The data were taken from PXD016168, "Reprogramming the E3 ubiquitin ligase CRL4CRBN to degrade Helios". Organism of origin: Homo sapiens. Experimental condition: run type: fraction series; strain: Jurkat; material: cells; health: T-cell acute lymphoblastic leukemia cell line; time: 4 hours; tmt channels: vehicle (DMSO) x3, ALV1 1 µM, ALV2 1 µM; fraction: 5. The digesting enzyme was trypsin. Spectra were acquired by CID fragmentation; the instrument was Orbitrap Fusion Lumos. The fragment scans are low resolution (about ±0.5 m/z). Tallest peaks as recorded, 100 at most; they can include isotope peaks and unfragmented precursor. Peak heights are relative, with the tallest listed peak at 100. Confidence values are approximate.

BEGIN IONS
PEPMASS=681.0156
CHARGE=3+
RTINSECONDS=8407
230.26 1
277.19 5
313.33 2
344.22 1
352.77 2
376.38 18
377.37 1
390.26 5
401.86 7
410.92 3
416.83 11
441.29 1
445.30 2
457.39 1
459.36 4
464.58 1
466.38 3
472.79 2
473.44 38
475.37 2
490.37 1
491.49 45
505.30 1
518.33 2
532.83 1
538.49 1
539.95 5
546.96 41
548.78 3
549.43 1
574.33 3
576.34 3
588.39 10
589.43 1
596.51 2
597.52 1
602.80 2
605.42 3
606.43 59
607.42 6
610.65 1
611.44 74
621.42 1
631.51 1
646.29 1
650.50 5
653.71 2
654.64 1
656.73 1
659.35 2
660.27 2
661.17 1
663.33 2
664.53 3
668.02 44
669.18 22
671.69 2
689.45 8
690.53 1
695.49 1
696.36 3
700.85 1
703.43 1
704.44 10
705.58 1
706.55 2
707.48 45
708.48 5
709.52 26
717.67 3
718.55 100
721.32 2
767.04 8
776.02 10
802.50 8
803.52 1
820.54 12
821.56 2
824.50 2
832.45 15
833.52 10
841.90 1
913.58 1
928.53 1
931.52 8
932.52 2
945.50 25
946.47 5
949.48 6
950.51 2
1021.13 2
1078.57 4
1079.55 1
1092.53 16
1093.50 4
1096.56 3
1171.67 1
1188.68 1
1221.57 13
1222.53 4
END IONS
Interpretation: [TMT6plex]-DC[Carbamidomethyl]AQQLFELTDDK[TMT6plex] [0.99]
Modified residues: a TMT 6/10/11-plex tag on the N-terminus, carbamidomethylation on C2 and a TMT 6/10/11-plex tag on K13; Intensity explained: 83%; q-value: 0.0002; Protein: Transcription factor E2F6 (E2F6, O75461); Protein positions: 163-175; Order taken from the database: D1-A3
Peak assignments:
376.38: y1
377.37: y1 13C
410.92: y5++
416.83: b5++
466.38: y6-H2O++
473.44: b6++
475.37: y6++
491.49: y2
539.95: y7-H2O++
546.96: b7++
548.78: y7++
576.34: b3
588.39: y3-H2O
589.43: y3-H2O 13C
605.42: y8++
606.43: y3
607.42: y3 13C
611.44: b8++
668.02: b9++
689.45: y4-H2O
690.53: y4-H2O 13C
704.44: b4
705.58: b4 13C
707.48: y4
708.48: y4 13C
709.52: b10-H2O++
718.55: b10++
767.04: b11-H2O++
776.02: b11++
802.50: y5-H2O
803.52: y5-H2O 13C
820.54: y5
821.56: y5 13C
824.50: b12-H2O++
832.45: b5
945.50: b6
946.47: b6 13C
949.48: y6
950.51: y6 13C
1092.53: b7
1093.50: b7 13C
1096.56: y7
1221.57: b8
1222.53: b8 13C